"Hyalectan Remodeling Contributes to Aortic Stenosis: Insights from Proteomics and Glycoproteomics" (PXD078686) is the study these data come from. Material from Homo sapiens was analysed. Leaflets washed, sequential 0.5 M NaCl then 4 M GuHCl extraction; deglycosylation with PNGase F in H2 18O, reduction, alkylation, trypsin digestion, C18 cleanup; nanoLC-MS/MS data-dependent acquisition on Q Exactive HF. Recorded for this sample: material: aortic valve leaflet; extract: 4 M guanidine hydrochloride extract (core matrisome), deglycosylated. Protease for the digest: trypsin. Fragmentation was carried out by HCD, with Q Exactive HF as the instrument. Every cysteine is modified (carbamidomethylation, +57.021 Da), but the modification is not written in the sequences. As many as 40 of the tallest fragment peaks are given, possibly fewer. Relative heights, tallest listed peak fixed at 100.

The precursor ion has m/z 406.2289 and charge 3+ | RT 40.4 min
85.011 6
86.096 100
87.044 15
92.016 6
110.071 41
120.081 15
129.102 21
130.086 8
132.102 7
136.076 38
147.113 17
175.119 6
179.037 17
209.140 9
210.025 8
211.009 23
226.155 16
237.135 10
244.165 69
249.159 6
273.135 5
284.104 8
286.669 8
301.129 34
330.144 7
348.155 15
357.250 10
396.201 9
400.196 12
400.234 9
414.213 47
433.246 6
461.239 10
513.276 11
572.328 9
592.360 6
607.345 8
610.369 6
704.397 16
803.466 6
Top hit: LYHVPSYLPK
Confidence in the match: 99%
Lower-ranked matches: -
Chemical formula: C60H89N13O14
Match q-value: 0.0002
From protein: Extracellular matrix protein 2 (ECM2, O94769)
Protein positions: 547-556
Organism: Homo sapiens
Neutral mass: 1215.665 Da
Ions assigned:
86.096,immonium L/I
110.071,immonium H
129.102,y1-H2O
130.086,y1-NH3
136.076,immonium Y
147.113,y1
209.140,int(HV-CO)
226.155,y2-H2O
237.135,int(HV)
244.165,y2
249.159,a2
273.135,int(YH-CO)
301.129,int(YH)
330.144,int(PSY-H2O)
348.155,int(PSY)
357.250,y3
396.201,b3-H2O
400.196,int(YHV)
414.213,b3
461.239,int(PSYL)
607.345,y5
704.397,y6
803.466,y7